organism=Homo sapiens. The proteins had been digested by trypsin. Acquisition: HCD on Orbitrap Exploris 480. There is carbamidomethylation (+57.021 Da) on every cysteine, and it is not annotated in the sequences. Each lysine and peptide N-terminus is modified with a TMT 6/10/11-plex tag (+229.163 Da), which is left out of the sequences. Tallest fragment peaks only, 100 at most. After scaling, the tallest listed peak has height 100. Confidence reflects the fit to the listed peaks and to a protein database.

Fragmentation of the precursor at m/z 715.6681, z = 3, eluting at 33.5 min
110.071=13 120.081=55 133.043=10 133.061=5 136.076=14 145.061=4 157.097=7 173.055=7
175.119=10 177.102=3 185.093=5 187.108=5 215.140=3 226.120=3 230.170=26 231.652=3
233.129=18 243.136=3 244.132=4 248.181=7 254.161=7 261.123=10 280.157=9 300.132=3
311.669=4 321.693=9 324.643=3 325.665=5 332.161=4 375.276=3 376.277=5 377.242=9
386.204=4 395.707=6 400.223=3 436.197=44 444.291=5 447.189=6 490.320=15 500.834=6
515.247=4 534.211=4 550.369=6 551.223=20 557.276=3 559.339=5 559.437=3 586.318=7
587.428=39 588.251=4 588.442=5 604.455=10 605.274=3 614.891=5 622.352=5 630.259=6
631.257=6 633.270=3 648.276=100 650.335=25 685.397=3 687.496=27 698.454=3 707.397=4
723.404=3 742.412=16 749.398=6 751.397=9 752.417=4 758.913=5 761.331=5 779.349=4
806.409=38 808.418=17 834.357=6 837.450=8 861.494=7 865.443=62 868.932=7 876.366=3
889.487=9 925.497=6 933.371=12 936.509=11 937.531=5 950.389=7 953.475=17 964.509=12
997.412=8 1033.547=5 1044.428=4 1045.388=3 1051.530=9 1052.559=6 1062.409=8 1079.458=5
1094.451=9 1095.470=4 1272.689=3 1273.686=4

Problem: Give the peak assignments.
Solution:
175.119 → y1
436.197 → y3
551.223 → y4
648.276 → y5
324.643 → y5(2+)
997.412 → y8
1094.451 → y9
377.242 → b1
490.320 → b2
751.397 → b4
808.418 → b5
865.443 → b6
964.509 → b7
1051.530 → b8
630.259 → y5-H2O
631.257 → y5-NH3
876.366 → y16-NH3(2+)
1033.547 → b8-H2O
622.352 → a3
723.404 → a4
837.450 → a6
157.097 → internal-GV
185.093 → internal-SP
187.108 → internal-VS
233.129 → internal-PY-CO
261.123 → internal-PY
332.161 → internal-PYA
447.189 → internal-PYAD
120.081 → F immonium
133.043 → C(cam) immonium
136.076 → Y immonium
230.170 → tag ion

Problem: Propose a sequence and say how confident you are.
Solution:
#1 FLCTGGVSPYADPN(+0.98)TCR | 0.99

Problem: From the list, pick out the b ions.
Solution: b1, b2, b4, b5, b6, b7 and b8.

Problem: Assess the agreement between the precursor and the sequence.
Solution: Error in ppm: -2.1 (calculated m/z 715.6696).

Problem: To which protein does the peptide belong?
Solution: Complement factor B (CFB, P00751), residues 680 to 696.

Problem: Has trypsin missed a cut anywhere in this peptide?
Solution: Missed sites: 0.